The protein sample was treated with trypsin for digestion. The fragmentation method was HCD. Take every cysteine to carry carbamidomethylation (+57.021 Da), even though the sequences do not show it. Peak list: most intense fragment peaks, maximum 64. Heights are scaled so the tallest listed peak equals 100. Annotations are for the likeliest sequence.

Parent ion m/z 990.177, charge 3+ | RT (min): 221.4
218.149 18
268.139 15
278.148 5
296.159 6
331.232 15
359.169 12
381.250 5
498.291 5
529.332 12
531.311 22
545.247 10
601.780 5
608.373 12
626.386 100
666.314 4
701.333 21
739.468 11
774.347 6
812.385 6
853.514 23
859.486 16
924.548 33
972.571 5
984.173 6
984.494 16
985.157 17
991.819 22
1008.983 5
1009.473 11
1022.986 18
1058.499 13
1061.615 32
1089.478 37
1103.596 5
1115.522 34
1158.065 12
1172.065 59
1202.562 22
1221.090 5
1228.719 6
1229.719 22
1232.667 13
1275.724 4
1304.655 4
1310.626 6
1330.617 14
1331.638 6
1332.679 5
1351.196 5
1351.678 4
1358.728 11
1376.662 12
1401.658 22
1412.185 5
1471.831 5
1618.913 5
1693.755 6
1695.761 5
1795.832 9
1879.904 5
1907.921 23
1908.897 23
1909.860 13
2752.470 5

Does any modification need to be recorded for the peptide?
Yes, the peptide is modified: cyclisation to pyroglutamate on the N-terminus.

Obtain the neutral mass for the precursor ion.
2967.509 Da, obtained as 3 × (m/z − 1.00728).

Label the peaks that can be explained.
218.149 is y2 +AK; 331.232 is y3 +L; 529.332 is y5 +PT; 626.386 is y6 +P; 739.468 is y7 +L; 853.514 is y8 +N; 924.548 is y9 +A; 1061.615 is y10 +H; 531.311 is y10++; 1275.724 is y12 +TL; 1351.196 is y24++; 268.139 is b2 +(-17.03)-QR; 774.347 is b6; 1089.478 is b9 +SEV; 545.247 is b9++; 1202.562 is b10 +I; 601.780 is b10++; 1330.617 is b11 +Q; 1401.658 is b12 +A; 701.333 is b12++; 1693.755 is b14 +YE; 1907.921 is b16 +TL; 1022.986 is b17++ +H; 1058.499 is b18++ +A; 1115.522 is b19++ +N; 1172.065 is b20++ +L; 608.373 is y6-H2O; 1310.626 is b23-H2O++; 1879.904 is a16; 984.173 is precursor-H2O+++; 984.494 is precursor-NH3+++; 278.148 is internal-PPT-H2O; 296.159 is internal-PPT

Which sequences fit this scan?
(-17.03)-QRPMFMSEVIQAYETLHANLPPTLAK
Reliability: 99%
Other possibilities: none found

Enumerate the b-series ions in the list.
b2, b6, b9, b10, b11, b12, b14, b16, b17, b18, b19 and b20.

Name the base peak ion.
The m/z 626.386 peak is y6, meaning the last 6 residues (PPTLAK), charge 1+.